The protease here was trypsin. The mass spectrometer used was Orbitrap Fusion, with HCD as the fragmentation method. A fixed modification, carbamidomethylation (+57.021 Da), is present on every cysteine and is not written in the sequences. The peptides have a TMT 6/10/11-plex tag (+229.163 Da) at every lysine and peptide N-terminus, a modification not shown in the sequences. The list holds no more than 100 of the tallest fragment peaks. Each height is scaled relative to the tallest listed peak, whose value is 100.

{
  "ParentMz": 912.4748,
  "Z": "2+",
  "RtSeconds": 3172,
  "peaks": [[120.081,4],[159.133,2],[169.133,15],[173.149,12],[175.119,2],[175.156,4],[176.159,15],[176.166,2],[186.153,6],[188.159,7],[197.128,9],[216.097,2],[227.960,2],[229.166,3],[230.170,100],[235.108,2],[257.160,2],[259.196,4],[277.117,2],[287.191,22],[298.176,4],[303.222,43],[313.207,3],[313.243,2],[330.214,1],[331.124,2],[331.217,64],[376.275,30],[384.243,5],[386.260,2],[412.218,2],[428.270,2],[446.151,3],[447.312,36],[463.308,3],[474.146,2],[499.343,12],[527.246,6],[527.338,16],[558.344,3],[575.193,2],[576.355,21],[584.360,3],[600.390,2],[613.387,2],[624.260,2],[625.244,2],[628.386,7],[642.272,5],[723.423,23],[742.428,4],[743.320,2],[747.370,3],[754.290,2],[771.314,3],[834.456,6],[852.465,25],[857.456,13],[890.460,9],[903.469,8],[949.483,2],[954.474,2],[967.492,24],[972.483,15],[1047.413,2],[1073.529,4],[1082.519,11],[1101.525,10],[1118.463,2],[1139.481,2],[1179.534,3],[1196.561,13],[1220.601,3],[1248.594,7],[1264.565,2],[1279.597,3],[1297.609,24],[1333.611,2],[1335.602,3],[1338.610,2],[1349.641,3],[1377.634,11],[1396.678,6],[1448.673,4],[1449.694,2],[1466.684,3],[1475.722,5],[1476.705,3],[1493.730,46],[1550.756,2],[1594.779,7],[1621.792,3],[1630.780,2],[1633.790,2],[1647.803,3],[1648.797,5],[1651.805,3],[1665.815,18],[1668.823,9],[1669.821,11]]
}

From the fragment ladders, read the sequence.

The 2+ precursor ion, m/z 912.4748, has neutral mass 1822.935 Da.

y series, C-terminal end first, starting from the mass of water plus a proton (19.018):
y1 376.275: +357.257 = K(+229.16)
y2 447.312: +71.037 = A
y3 576.355: +129.043 = E
y4 723.423: +147.068 = F
y5 852.465: +129.042 = E
y6 967.492: +115.027 = D
y7 1082.519: +115.027 = D
y8 1196.561: +114.042 = N
y9 1297.609: +101.048 = T
y10 1396.678: +99.069 = V
y11 1493.730: +97.052 = P
Remainder from the last y ion to MH+: 330.21 = T with the terminal +229.16

b ladder as read from the N-terminus, with a proton (1.007) as the base:
b1 331.217: +330.210 = T with the terminal +229.16
b2 428.270: +97.053 = P
b3 527.338: +99.068 = V
b4 628.386: +101.048 = T
b5 742.428: +114.042 = N
b6 857.456: +115.028 = D
b7 972.483: +115.027 = D
b8 1101.525: +129.042 = E
b9 1248.594: +147.069 = F
b10 1377.634: +129.040 = E
b11 1448.673: +71.039 = A
Subtracting water and the last b ion from MH+: 357.26 = K(+229.16)

Sequence matched: TPVTNDDEFEAK (theoretical mass 1822.935 Da).

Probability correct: 99%
Explained peaks: {"immonium F": 120.081, "int(PV-CO)": 169.133, "int(PV)": 197.128, "int(TN)": 216.097, "intact tag": 230.170, "int(EF)": 277.117, "int(PVT)": 298.176, "a1": 303.222, "int(TND)": 331.124, "b1": 331.217, "y1": 376.275, "int(PVTN)": 412.218, "b2": 428.270, "int(TNDD)": 446.151, "y2": 447.312, "int(NDDE)": 474.146, "a3": 499.343, "int(PVTND)": 527.246, "b3": 527.338, "y3-H2O": 558.344, "y3": 576.355, "a4": 600.390, "b4": 628.386, "int(PVTNDD)": 642.272, "y4": 723.423, "b5": 742.428, "y11²⁺": 747.370, "y5-H2O": 834.456, "y5": 852.465, "b6": 857.456, "prec-H2O²⁺": 903.469, "y6-H2O": 949.483, "b7-H2O": 954.474, "y6": 967.492, "b7": 972.483, "a8": 1073.529, "y7": 1082.519, "b8": 1101.525, "y8-NH3": 1179.534, "y8": 1196.561, "a9": 1220.601, "b9": 1248.594, "y9-H2O": 1279.597, "y9": 1297.609, "a10": 1349.641, "b10": 1377.634, "y10": 1396.678, "b11": 1448.673, "y11-H2O": 1475.722, "y11-NH3": 1476.705, "y11": 1493.730}